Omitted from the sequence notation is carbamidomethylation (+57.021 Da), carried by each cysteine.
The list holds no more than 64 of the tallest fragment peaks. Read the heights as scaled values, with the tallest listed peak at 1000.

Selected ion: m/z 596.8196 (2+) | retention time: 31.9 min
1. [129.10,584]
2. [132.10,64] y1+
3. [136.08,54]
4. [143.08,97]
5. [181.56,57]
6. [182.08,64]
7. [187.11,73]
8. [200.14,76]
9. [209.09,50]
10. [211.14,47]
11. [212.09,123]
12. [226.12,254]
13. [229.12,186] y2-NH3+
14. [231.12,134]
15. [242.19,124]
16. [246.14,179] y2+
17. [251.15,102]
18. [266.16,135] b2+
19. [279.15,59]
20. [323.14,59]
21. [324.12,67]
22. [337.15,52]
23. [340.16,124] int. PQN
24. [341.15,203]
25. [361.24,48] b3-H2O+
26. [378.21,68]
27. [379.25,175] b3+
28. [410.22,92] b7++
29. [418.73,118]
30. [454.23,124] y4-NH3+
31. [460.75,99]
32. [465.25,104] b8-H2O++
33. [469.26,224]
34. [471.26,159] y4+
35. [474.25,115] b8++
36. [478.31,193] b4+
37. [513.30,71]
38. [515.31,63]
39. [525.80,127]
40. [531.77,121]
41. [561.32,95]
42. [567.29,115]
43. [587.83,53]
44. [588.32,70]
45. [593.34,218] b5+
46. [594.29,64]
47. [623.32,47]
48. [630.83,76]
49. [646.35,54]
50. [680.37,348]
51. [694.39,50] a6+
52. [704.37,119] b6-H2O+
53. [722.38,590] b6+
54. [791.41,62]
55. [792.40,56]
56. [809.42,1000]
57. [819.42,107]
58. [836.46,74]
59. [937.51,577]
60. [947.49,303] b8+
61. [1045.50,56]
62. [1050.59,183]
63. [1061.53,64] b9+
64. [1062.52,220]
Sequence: KHLVDEPQNL (0.99)
Modified residues: none
Theoretical neutral mass: 1191.6248 Da
Precursor mass error: -0.1 ppm
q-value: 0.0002
Source protein: Albumin (ALB, P02769)
Position in protein: 401-410
Species: Bos taurus
Observed mass: 1191.625 Da
Stretches of unproven order: K1-H2

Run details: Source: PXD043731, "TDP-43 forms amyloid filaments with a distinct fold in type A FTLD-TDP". Organism of origin: Homo sapiens. Digested with chymotrypsin. The measurements used Orbitrap Eclipse as the mass spectrometer and HCD for fragmentation.